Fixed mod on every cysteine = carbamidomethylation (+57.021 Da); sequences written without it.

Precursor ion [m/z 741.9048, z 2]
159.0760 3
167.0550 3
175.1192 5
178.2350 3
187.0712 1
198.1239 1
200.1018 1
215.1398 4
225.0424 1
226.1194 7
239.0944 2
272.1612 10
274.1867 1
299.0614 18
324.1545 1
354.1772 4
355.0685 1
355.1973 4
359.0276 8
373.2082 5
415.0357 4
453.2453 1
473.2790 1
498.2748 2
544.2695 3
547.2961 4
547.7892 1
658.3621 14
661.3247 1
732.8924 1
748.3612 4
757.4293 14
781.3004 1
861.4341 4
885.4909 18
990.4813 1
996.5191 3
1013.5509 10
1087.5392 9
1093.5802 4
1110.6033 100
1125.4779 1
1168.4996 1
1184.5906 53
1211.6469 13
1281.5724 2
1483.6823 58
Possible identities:
1. TGLTPQQVNANLAR, probability 99%
Mods: none; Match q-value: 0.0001; Protein: Uncharacterized protein LOC113502602 (LOC113502602, A0A7E5WIT2); Protein positions: 299-312; Measured neutral mass: 1481.795 Da; Order taken from the database: T1-G2, N9-A10, N11-A13
Identified fragments:
159.0760,b2
175.1192,y1
198.1239,int. PQ-CO
215.1398,int. LT
226.1194,int. PQ
272.1612,b3
354.1772,int. PQQ
355.1973,b4-H2O
373.2082,b4
453.2453,int. PQQV
473.2790,y4
547.2961,y10-NH3^2
658.3621,y6
732.8924,precursor-H2O^2
757.4293,y7
885.4909,y8
996.5191,y9-NH3
1013.5509,y9
1093.5802,y10-NH3
1110.6033,y10
1211.6469,y11

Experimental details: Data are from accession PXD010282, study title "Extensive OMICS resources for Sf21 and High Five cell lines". Species listed for the study: Spodoptera frugiperda and Trichoplusia ni. Sample conditions: strain: High Five; material: cells; extract: tryptic peptides, high pH reversed-phase prefractionated; method: MaxQuant Andromeda peak list, HCD FTMS. Protease: trypsin. These are deconvoluted peaks, so an ion of higher charge, the precursor included, can appear at its 1+ m/z.